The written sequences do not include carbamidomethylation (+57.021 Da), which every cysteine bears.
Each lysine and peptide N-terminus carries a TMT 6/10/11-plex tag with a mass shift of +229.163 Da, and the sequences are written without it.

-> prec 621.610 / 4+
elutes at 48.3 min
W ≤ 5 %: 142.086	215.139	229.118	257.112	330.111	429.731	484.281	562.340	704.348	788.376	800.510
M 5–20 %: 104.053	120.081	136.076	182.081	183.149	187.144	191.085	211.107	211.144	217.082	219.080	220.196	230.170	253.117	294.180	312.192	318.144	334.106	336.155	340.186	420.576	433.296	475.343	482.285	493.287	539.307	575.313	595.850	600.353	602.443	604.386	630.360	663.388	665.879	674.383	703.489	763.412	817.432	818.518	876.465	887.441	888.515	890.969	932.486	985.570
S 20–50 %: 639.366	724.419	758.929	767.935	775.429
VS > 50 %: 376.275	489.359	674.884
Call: KFNDNLSAVSMDTLLK
Certainty: 0.99
Modifications: only the fixed ones; Molecular formula: C102[13C]12H190N23[15N]3O32S; Calculated monoisotopic mass: 2482.4074 Da; Intensity explained: 65%; From protein: Iron-sulfur cluster carrier protein (DQK91_06910, A0A6P1ZIJ5); Species: Oceanidesulfovibrio marinus; Precursor neutral mass: 2482.411 Da
Ions assigned:
- imm M, 104.053
- imm F, 120.081
- internal-TL-CO, 187.144
- internal-SM-CO, 191.085
- internal-TL, 215.139
- internal-DT, 217.082
- internal-SM, 219.080
- tag ion, 230.170
- internal-SMD, 334.106
- y1+, 376.275
- b4++, 482.285
- y2+, 489.359
- b5++, 539.307
- b6++, 595.850
- y3+, 602.443
- b7-H2O++, 630.360
- b7++, 639.366
- b8-H2O++, 665.879
- b8++, 674.884
- y4+, 703.489
- b9++, 724.419
- b10-H2O++, 758.929
- b10++, 767.935
- y5-H2O+, 800.510
- y5+, 818.518
- b12++, 890.969
- b13-H2O++, 932.486

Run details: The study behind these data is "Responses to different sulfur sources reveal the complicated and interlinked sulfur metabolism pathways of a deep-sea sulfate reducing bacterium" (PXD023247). Taxonomy: Oceanidesulfovibrio marinus. The sample: run type: fraction series; strain: CS1; material: cells. The protease used was trypsin. The fragmentation method was HCD, and the measurements were made on Q Exactive Plus.